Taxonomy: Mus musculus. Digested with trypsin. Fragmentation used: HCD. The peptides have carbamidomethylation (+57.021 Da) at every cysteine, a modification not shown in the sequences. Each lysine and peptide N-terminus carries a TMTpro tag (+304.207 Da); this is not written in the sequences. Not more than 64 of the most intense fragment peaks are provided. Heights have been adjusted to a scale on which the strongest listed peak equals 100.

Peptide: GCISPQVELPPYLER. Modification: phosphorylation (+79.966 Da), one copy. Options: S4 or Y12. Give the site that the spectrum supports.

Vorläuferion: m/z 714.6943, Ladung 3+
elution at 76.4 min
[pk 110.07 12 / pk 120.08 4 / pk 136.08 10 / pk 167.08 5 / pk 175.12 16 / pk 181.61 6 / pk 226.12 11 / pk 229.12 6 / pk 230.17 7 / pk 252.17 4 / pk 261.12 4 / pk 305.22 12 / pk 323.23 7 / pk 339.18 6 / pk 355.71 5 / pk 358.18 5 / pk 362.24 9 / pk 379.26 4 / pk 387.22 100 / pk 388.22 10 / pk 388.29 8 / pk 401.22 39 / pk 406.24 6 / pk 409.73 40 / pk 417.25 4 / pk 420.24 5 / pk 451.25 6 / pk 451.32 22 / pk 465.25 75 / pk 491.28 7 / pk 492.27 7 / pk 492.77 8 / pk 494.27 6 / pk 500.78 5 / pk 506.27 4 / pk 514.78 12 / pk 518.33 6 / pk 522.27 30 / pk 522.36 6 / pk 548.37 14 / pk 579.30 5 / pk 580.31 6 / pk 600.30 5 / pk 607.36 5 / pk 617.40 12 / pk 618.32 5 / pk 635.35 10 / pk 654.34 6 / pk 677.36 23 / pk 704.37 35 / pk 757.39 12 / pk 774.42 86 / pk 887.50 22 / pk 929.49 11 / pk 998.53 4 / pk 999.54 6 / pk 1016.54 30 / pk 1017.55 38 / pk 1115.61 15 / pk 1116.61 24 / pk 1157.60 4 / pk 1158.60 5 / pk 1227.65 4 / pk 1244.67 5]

Agreement with y5+ at 677.36, y6+ at 774.42 and y8+ at 1016.54 is found for S4 but not for Y12. Position of the modification: S4. Written out: GCIS(ph)PQVELPPYLER.

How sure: very strong
Labelled peaks: imm. Y = 136.08, y1+ = 175.12, whole tag = 305.22, y5++ = 339.18, int. PPY = 358.18, b1+ = 362.24, y3+ = 417.25, a2+ = 494.27, b2+ = 522.27, y4+ = 580.31, int. PPYLE = 600.30, a3+ = 607.36, b3+ = 635.35, y5+ = 677.36, b4-H3PO4+ = 704.37, y6-NH3+ = 757.39, y6+ = 774.42, y7+ = 887.50, b6-H3PO4+ = 929.49, y8-H2O+ = 998.53, y8+ = 1016.54, y8+ isotope = 1017.55, y9+ = 1115.61, b8-H3PO4+ = 1157.60, b8-H3PO4+ isotope = 1158.60